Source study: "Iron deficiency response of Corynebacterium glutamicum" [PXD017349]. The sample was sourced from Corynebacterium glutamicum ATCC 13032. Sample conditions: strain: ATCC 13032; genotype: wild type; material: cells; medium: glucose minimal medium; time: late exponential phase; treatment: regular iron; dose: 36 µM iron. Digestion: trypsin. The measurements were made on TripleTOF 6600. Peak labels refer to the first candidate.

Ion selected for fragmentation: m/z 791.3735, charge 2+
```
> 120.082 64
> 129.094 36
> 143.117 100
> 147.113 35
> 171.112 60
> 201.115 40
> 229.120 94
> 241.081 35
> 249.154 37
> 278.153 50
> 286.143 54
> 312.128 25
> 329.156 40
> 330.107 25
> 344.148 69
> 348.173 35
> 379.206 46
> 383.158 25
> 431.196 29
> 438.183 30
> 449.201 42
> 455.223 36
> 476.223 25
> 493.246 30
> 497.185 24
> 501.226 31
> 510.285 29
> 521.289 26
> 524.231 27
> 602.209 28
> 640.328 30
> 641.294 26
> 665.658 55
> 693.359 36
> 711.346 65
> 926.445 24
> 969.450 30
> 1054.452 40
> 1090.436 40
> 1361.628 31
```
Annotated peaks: 147.113 y1 +K | 278.153 y2 +M | 379.206 y3 +T | 493.246 y4 +N | 711.346 y6 +AF | 969.450 y8 +EE | 171.112 b2 +IG | 476.223 y4-NH3 | 143.117 a2 | 286.143 int GLD | 344.148 int LDD | 120.082 imm. F
Top candidate: IGLDDVEEAFNTMK
Probability correct: 0.99
Molecular formula: C68H108N16O25S
Bonds covered: 7 of 13
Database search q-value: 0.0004
Taxon: Corynebacterium glutamicum
Observed mass: 1580.732 Da